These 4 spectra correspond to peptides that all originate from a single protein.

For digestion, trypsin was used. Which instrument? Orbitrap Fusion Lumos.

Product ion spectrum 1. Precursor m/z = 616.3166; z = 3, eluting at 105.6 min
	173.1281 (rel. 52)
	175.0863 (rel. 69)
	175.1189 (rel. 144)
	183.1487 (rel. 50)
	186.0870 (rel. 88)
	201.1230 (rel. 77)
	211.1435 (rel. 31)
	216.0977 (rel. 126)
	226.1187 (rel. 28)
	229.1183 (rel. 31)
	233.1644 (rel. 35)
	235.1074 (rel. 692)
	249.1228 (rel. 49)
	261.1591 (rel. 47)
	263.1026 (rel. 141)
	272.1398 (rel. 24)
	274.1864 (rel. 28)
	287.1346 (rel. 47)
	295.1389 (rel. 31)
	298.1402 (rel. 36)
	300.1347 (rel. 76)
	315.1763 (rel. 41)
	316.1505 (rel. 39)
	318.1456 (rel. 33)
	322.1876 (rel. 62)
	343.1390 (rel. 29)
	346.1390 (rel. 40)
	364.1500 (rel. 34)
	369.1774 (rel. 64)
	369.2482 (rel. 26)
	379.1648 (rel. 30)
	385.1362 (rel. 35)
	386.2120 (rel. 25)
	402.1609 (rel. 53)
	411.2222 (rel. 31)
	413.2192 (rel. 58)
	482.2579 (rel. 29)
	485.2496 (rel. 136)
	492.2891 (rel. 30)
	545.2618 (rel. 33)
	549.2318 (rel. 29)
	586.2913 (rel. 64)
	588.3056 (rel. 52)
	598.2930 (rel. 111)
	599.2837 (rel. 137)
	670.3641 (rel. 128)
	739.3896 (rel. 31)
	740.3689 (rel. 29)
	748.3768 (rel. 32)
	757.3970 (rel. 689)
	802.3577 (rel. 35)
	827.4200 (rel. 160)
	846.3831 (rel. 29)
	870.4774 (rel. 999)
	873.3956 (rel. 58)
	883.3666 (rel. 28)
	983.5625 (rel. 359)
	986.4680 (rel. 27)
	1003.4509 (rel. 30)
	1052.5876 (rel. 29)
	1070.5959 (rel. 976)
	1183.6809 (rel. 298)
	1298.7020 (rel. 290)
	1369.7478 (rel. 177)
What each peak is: y1+ = 175.1189 | y2+ = 322.1876 | y3+ = 485.2496 | y4+ = 670.3641 | y5+ = 757.3970 | y6+ = 870.4774 | y7+ = 983.5625 | y7++ = 492.2891 | y8+ = 1070.5959 | y9+ = 1183.6809 | y10+ = 1298.7020 | y11+ = 1369.7478 | b2+ = 263.1026 | b3+ = 364.1500 | b5+ = 549.2318 | y5-H2O+ = 739.3896 | y5-NH3+ = 740.3689 | y8-H2O+ = 1052.5876 | b3-H2O+ = 346.1390 | a2+ = 235.1074 | internal LS-CO = 173.1281 | internal NA = 186.0870 | internal LS = 201.1230 | internal TN = 216.0977 | internal DL = 229.1183 | internal FT = 249.1228 | internal TNA = 287.1346 | internal DLS-H2O = 298.1402 | internal DLS = 316.1505 | internal TNAD = 402.1609
Call: DFTNADLSILSK(+57.02)YFR
How sure: 0.90
Next best: nothing close

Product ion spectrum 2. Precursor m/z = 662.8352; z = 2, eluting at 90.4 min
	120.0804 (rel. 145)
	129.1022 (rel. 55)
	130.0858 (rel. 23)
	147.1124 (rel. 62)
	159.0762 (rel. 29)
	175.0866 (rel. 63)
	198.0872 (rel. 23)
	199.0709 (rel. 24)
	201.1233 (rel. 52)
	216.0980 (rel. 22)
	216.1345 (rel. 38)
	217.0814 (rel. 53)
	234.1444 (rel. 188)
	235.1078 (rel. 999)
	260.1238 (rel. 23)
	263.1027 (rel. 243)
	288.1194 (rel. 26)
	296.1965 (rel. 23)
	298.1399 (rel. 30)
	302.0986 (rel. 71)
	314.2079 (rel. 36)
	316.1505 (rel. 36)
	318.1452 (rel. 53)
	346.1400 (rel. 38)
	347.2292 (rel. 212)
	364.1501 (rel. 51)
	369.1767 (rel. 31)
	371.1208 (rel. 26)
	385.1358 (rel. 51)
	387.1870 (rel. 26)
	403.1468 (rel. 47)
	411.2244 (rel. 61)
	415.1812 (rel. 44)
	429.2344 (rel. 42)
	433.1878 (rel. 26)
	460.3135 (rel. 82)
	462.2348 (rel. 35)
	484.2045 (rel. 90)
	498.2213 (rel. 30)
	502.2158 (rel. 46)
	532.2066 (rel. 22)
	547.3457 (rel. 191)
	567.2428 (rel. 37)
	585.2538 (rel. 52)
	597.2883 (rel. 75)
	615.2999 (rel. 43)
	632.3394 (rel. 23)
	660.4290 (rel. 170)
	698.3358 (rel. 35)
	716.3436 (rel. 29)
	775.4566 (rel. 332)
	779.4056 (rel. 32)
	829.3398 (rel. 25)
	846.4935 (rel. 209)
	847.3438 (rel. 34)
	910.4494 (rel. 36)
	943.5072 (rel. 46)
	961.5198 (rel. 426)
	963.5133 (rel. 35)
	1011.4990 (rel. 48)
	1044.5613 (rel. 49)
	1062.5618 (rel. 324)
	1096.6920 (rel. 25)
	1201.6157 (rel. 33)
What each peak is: y1+ = 147.1124 | y2+ = 234.1444 | y3+ = 347.2292 | y4+ = 460.3135 | y5+ = 547.3457 | y6+ = 660.4290 | y7+ = 775.4566 | y8+ = 846.4935 | y9+ = 961.5198 | y10+ = 1062.5618 | b2+ = 263.1027 | b3+ = 364.1501 | y1-H2O+ = 129.1022 | y1-NH3+ = 130.0858 | y2-H2O+ = 216.1345 | y9-H2O+ = 943.5072 | y10-H2O+ = 1044.5613 | b3-H2O+ = 346.1400 | b5-H2O+ = 532.2066 | b8-H2O+ = 847.3438 | a2+ = 235.1078 | internal TN(+0.98)-H2O = 199.0709 | internal LS = 201.1233 | internal TN(+0.98) = 217.0814 | internal TN(+0.98)A = 288.1194 | internal LSI-H2O = 296.1965 | internal DLS-H2O = 298.1399 | internal N(+0.98)AD = 302.0986 | internal LSI = 314.2079 | internal DLS = 316.1505 | internal ADLS = 387.1870 | internal TN(+0.98)AD = 403.1468 | internal N(+0.98)ADL = 415.1812 | internal DLSI = 429.2344 | immonium F = 120.0804
Call: DFTN(+0.98)ADLSILSK
How sure: 0.99
Next best: nothing close

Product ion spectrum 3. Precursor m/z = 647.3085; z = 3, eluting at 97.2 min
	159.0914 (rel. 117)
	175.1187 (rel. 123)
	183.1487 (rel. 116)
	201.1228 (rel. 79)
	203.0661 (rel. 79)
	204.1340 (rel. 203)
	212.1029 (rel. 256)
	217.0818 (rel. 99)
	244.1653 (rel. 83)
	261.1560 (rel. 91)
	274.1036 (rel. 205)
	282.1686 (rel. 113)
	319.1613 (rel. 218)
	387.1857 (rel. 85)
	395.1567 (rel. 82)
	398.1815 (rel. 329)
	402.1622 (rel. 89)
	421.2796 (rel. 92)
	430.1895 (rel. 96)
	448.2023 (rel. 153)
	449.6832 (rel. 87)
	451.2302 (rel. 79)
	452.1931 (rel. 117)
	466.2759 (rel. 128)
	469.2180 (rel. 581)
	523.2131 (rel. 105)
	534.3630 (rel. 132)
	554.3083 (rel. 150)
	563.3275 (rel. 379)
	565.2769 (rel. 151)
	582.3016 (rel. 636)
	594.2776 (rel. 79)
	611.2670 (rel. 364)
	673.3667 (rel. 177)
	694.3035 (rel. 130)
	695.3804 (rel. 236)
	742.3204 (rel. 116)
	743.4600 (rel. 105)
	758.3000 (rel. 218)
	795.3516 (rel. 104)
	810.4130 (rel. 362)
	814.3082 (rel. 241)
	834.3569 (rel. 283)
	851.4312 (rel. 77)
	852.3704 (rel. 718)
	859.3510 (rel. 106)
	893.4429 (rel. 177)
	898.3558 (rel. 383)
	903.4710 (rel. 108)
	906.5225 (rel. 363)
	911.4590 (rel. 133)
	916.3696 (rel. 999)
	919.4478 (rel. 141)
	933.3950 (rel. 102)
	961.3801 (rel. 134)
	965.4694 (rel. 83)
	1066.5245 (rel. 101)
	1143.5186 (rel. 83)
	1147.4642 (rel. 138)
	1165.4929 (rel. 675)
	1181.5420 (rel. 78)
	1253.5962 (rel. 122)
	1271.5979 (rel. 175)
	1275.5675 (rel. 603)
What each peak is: y2+ = 204.1340 | y3+ = 319.1613 | y4+ = 448.2023 | y5+ = 611.2670 | y6+ = 758.3000 | y7+ = 859.3510 | y8+ = 916.3696 | b2+ = 212.1029 | b3+ = 398.1815 | b4+ = 469.2180 | b5+ = 582.3016 | b6+ = 695.3804 | b7+ = 810.4130 | b8+ = 911.4590 | y4-H2O+ = 430.1895 | y6-CH4SO+ = 694.3035 | y7-CH4SO+ = 795.3516 | y8-CH4SO+ = 852.3704 | y8-H2O+ = 898.3558 | y8-H2O++ = 449.6832 | b4-NH3+ = 452.1931 | b5-NH3+ = 565.2769 | b8-H2O+ = 893.4429 | a5+ = 554.3083 | internal DT = 217.0818 | internal DTLG = 387.1857 | immonium W = 159.0914
Call: PNWALIDTLGTM(+15.99)YEDGK
How sure: 0.99
Next best: nothing close

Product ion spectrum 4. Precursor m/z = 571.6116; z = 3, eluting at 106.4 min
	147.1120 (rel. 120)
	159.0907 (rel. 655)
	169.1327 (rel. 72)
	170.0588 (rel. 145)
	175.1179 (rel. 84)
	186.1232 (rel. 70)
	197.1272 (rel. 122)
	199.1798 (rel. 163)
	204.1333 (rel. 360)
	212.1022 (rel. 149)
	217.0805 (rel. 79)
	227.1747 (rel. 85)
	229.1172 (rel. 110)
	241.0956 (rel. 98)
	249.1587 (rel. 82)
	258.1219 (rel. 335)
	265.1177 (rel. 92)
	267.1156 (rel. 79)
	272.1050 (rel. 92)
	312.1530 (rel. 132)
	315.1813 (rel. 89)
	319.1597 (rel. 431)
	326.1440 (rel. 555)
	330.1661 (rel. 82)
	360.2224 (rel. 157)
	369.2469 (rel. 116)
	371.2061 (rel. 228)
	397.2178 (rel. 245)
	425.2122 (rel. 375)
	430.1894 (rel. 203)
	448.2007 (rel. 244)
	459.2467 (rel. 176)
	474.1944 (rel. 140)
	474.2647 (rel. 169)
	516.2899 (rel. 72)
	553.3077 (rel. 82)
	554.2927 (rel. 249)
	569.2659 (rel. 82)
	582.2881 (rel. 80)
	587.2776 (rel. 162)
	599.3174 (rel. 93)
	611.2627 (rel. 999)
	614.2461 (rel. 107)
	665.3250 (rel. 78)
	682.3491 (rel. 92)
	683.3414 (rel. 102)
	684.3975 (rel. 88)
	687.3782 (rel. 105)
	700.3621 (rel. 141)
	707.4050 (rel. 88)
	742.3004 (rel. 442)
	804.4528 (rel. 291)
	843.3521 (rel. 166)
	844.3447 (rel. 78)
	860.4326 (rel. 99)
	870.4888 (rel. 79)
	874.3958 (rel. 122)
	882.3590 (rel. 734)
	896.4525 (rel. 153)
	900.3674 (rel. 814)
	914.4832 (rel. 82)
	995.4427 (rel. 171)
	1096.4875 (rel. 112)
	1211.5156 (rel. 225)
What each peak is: y1+ = 147.1120 | y2+ = 204.1333 | y3+ = 319.1597 | y4+ = 448.2007 | y5+ = 611.2627 | y6+ = 742.3004 | y7+ = 843.3521 | y8+ = 900.3674 | b2+ = 258.1219 | b3+ = 371.2061 | b5+ = 599.3174 | b6+ = 700.3621 | y2-H2O+ = 186.1232 | y4-H2O+ = 430.1894 | y8-H2O+ = 882.3590 | y9-H2O+ = 995.4427 | y10-H2O+ = 1096.4875 | y11-H2O+ = 1211.5156 | b6-H2O+ = 682.3491 | internal LI-CO = 199.1798 | internal DT = 217.0805 | internal LI = 227.1747 | internal ID = 229.1172 | internal IDT-H2O = 312.1530 | internal IDT = 330.1661 | immonium W = 159.0907
Call: WALIDTLGTMYEDGK
How sure: 0.99
Next best: nothing close

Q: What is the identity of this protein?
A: Cytosol aminopeptidase (g.22071, A0A1B6F9Z0, Cuerna arida).

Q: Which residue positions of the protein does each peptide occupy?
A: DFTNADLSILSK (464-475), DFTNADLSILSKYFR (464-478), PNWALIDTLGTMYEDGK (496-512), WALIDTLGTMYEDGK (498-512).

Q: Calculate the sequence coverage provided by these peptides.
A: 32 of 554 residues (6%).